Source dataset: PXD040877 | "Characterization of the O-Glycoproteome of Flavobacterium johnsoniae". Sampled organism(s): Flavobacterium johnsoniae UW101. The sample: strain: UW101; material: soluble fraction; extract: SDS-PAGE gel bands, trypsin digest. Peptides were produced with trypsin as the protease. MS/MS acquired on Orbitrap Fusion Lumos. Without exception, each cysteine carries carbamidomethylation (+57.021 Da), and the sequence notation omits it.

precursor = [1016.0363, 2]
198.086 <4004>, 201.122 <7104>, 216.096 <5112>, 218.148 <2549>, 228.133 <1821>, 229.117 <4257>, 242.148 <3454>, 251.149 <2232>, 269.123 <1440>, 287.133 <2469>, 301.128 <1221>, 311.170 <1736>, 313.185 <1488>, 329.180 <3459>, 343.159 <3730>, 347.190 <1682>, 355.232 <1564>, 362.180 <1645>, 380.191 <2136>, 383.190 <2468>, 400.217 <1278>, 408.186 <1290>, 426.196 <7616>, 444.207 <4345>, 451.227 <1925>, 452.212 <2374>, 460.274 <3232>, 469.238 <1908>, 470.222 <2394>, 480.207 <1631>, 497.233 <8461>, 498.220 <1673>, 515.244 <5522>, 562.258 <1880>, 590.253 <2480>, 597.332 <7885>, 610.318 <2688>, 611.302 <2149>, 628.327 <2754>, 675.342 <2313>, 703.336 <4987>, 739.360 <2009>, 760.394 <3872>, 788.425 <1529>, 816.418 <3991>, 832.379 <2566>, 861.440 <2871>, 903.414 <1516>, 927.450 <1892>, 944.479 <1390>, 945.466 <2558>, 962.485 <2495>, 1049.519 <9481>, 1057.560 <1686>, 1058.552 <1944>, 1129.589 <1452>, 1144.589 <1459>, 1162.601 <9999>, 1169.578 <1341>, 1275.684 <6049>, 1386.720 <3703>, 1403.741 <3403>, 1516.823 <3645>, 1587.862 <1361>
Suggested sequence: DLNTALQIISTTYHLEAK (prob. 99%)
Mods: none
Molecular formula: C90H147N23O30
Explained intensity: 78%
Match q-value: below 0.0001
Protein: Anti-FecI sigma factor, FecR (Fjoh_0161, A5FNL5)
Residues: 270-287
Species: Flavobacterium johnsoniae
Neutral mass: 2030.058 Da
Peak labels:
- internal-NT-H2O, 198.086
- a2, 201.122
- internal-NT, 216.096
- y2, 218.148
- internal-LN, 228.133
- b2, 229.117
- internal-LQ, 242.148
- internal-HL, 251.149
- internal-NTA-H2O, 269.123
- internal-NTA, 287.133
- internal-YH, 301.128
- internal-ALQ, 313.185
- y3-H2O, 329.180
- b3, 343.159
- y3, 347.190
- internal-LQI, 355.232
- internal-HLE-H2O, 362.180
- internal-HLE, 380.191
- internal-LNTA, 400.217
- b4-H2O, 426.196
- b4, 444.207
- internal-HLEA, 451.227
- y4, 460.274
- b5-H2O, 497.233
- b5-NH3, 498.220
- b5, 515.244
- y5, 597.332
- b6-H2O, 610.318
- b6-NH3, 611.302
- b6, 628.327
- b7-NH3, 739.360
- y6, 760.394
- y7, 861.440
- y8-H2O, 944.479
- y8-NH3, 945.466
- y8, 962.485
- y9, 1049.519
- y10-H2O, 1144.589
- y10, 1162.601
- y11, 1275.684
- y12-NH3, 1386.720
- y12, 1403.741
- y13, 1516.823
- y14, 1587.862